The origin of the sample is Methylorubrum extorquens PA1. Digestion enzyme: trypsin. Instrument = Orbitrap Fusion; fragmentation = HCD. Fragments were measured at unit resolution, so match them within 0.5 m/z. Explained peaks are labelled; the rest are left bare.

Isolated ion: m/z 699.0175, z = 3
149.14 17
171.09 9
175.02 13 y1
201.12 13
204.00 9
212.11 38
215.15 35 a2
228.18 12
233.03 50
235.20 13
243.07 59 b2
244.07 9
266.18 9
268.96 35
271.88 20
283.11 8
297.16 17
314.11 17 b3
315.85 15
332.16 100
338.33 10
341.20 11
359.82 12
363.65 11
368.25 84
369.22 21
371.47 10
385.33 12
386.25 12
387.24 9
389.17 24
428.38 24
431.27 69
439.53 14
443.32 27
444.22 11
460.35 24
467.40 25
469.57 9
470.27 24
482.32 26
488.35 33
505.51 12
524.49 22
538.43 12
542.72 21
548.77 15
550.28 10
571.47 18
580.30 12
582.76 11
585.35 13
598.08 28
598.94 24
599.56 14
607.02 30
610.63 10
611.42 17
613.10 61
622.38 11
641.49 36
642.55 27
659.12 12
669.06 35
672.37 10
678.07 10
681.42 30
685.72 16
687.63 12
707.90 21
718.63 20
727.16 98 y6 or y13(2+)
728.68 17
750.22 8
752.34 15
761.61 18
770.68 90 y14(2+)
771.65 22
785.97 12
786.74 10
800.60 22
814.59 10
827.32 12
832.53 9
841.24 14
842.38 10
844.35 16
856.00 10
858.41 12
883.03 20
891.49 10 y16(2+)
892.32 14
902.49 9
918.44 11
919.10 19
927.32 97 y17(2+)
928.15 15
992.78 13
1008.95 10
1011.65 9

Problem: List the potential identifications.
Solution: {"LEAELSGLSPQQDKADHTR": "99%"}